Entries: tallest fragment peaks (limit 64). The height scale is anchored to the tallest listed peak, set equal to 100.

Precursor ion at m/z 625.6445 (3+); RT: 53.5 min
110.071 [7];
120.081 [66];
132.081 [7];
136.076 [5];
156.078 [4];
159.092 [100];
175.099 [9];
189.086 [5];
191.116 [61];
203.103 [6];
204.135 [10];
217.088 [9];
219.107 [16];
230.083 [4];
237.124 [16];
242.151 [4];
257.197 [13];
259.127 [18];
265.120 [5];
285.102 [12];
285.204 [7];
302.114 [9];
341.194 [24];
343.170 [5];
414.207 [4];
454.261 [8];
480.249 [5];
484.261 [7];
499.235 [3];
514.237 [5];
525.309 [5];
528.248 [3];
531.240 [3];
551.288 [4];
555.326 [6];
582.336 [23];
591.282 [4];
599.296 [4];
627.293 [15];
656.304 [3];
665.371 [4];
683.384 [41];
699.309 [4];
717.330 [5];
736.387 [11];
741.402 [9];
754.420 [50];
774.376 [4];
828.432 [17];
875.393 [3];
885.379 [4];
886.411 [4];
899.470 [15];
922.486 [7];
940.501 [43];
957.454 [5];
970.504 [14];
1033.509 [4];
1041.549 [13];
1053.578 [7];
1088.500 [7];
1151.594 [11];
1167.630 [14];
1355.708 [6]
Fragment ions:
mz,ion
110.071,imm H
120.081,imm F
159.092,imm W
189.086,int ST
191.116,a2
204.135,y2
242.151,int GAL
302.114,int WD
341.194,y3
525.309,y5
582.336,y6
665.371,y7-H2O
683.384,y7
754.420,y8
922.486,y9-H2O
940.501,y9
1053.578,y10
1167.630,y12
1355.708,y14
Putative IDs:
1. AFWDSTGGLWATGALHGK, probability 99%
Modified residues: none
Elemental formula: C87H123N23O24
Explained intensity: 59%
Bonds covered: 10 of 17
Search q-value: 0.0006
Precursor neutral mass: 1873.912 Da

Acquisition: Proteins were subjected to digestion with trypsin.